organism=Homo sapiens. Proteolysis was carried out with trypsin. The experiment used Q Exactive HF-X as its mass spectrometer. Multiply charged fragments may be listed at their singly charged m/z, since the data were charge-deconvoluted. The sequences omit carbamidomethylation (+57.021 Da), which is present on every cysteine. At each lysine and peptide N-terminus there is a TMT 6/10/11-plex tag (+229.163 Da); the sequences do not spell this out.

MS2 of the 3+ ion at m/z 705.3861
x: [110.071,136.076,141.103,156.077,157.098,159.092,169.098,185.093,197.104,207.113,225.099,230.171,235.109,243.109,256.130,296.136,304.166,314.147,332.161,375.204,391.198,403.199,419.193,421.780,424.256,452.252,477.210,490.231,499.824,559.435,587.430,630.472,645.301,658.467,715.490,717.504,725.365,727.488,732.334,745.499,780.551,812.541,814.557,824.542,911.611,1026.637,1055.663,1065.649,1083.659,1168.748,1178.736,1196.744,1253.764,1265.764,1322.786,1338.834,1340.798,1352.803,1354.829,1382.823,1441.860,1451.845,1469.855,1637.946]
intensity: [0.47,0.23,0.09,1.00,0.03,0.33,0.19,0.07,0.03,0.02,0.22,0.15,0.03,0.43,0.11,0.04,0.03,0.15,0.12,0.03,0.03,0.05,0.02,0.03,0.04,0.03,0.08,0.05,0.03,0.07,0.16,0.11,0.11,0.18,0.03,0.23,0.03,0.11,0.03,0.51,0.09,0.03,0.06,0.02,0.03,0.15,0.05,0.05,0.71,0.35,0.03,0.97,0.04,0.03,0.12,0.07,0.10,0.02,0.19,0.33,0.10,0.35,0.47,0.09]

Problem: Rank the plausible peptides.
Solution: KASPPSGLWSPAYASH (confidence 99%)

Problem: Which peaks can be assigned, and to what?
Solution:
immonium H 110.071
immonium Y 136.076
internal PA-CO 141.103
y(1) 156.077
internal SP-CO 157.098
immonium W 159.092
internal PA 169.098
internal SP 185.093
internal AY-CO 207.113
y(2)-H2O 225.099
tag ion 230.171
internal AY 235.109
y(2) 243.109
internal ASP 256.130
y(3)-H2O 296.136
y(3) 314.147
internal PAY 332.161
internal PAYA 403.199
internal SPAY 419.193
b(4)++ 421.780
internal PPSGL 452.252
y(4) 477.210
internal PAYAS 490.231
a(1) 559.435
b(1) 587.430
a(2) 630.472
y(6) 645.301
b(2) 658.467
a(3) 717.504
b(3)-H2O 727.488
y(7) 732.334
b(3) 745.499
b(4)-H2O 824.542
b(6) 1026.637
a(7) 1055.663
b(7)-H2O 1065.649
b(7) 1083.659
a(8) 1168.748
b(8)-H2O 1178.736
b(8) 1196.744
a(9) 1354.829
b(9) 1382.823
a(10) 1441.860
b(10)-H2O 1451.845
b(10) 1469.855
b(12) 1637.946